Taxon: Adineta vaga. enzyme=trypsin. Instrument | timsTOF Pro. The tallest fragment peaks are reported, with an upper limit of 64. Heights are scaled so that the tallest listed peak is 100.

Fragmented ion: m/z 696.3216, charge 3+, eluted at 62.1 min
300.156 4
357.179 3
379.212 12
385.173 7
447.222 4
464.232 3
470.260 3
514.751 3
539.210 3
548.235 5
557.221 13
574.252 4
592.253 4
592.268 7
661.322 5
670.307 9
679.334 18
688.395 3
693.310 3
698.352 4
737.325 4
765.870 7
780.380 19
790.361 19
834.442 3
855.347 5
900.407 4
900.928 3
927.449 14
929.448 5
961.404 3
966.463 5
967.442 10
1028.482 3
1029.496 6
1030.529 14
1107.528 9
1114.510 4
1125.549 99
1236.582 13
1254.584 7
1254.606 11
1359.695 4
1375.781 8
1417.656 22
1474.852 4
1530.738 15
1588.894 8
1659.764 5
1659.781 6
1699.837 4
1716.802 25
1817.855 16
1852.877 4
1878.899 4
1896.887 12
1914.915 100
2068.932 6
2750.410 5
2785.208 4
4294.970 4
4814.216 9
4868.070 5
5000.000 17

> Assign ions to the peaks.
m/z 300.156: internal-GEI
m/z 379.212: y_3
m/z 385.173: internal-PTGE
m/z 447.222: internal-PTFT
m/z 464.232: y_7++
m/z 514.751: y_8++
m/z 539.210: b_6-H2O
m/z 557.221: b_6
m/z 661.322: internal-PTGEIY
m/z 670.307: b_7
m/z 679.334: y_5
m/z 765.870: y_12++
m/z 780.380: y_6
m/z 927.449: y_7
m/z 1107.528: y_9-H2O
m/z 1125.549: y_9
m/z 1236.582: y_10-H2O
m/z 1254.584: y_10
m/z 1417.656: y_11
m/z 1530.738: y_12
m/z 1659.781: y_13
m/z 1716.802: y_14
m/z 1817.855: y_15
m/z 1896.887: y_16-H2O
m/z 1914.915: y_16

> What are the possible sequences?
GDPTGEIYEPTFTYHGFR - secure

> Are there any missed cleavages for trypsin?
Zero.

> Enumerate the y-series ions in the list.
y3, y5, y6, y7, y8, y9, y10, y11, y12, y13, y14, y15 and y16.

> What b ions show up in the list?
b6 and b7.